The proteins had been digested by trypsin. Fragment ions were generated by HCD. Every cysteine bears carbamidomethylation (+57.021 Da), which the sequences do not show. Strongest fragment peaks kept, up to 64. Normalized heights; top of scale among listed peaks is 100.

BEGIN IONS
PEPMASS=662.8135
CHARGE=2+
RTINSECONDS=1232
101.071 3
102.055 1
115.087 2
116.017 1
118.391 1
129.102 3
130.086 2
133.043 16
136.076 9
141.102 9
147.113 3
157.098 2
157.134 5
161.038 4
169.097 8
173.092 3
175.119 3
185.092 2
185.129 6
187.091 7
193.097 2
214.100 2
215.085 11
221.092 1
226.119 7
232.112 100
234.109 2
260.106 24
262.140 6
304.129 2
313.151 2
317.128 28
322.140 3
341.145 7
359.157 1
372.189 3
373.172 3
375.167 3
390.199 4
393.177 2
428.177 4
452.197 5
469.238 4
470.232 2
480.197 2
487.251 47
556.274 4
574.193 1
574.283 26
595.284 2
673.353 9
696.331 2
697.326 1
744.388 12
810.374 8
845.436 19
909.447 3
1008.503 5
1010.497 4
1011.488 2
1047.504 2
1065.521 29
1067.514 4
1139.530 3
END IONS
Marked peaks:
147.113,y1
262.140,y2
390.199,y3
487.251,y4
574.283,y5
673.353,y6
744.388,y7
845.436,y8
1008.503,y9
1065.521,y10
260.106,b2
317.128,b3
129.102,y1-H2O
130.086,y1-NH3
372.189,y3-H2O
373.172,y3-NH3
469.238,y4-H2O
556.274,y5-H2O
1047.504,y10-H2O
133.043,a1
232.112,a2
157.098,int(VG)
173.092,int(TA)
185.092,int(SP)
193.097,int(GY-CO)
221.092,int(GY)
226.119,int(PQ)
304.129,int(GYT-H2O)
313.151,int(SPQ)
322.140,int(GYT)
341.145,int(PQD)
393.177,int(GYTA)
428.177,int(SPQD)
101.071,immonium Q
136.076,immonium Y
Top candidate: CVGYTAVSPQDK (0.99)
Modifications: only the fixed ones | Formula: C56H89N15O20S | Calculated monoisotopic mass: 1323.6129 Da | Mass error: -0.3 ppm | Observed mass: 1323.612 Da